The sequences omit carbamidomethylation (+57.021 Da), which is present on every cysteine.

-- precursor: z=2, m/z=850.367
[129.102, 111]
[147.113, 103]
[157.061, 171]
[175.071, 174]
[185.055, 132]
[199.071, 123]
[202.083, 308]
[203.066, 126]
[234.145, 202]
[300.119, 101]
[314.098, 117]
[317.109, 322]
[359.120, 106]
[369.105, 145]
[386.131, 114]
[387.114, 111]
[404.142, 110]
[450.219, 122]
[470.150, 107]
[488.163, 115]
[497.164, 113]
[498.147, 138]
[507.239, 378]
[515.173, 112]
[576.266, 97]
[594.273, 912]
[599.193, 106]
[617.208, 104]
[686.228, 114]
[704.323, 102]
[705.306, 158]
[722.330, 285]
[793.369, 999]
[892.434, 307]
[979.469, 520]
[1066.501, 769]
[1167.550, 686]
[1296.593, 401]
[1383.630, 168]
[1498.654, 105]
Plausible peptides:
- SNDSETSSVAQSGSESK [likely]
- SNN[Deamidated]SETSSVAQSGSESK [long shot]
- SN[Deamidated]NSETSSVAQSGSESK [long shot]
Peak labels (first sequence): 129.102: y1-H2O, 147.113: y1, 157.061: SS-H2O internal, 175.071: SS internal, 185.055: b2-NH3, 202.083: b2, 203.066: DS internal, 234.145: y2, 317.109: b3, 386.131: b4-H2O, 387.114: b4-NH3, 404.142: b4, 450.219: y4, 507.239: y5, 515.173: b5-H2O, 576.266: y6-H2O, 594.273: y6, 617.208: b6-NH3, 704.323: y7-H2O, 705.306: y7-NH3, 722.330: y7, 793.369: y8, 892.434: y9, 979.469: y10, 1066.501: y11, 1167.550: y12, 1296.593: y13, 1383.630: y14, 1498.654: y15

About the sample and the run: The sample was sourced from Homo sapiens. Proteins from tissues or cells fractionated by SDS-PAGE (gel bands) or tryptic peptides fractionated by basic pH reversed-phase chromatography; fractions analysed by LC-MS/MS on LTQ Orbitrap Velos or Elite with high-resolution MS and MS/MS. Experimental condition: clinical group: histologically normal; time: adult; material: natural killer cells; extract: SDS-PAGE gel protein fractionation; method: gel fractionation, LTQ Orbitrap Elite; fraction: 05. Proteolytic enzyme: trypsin. The peptide ions were fragmented by HCD.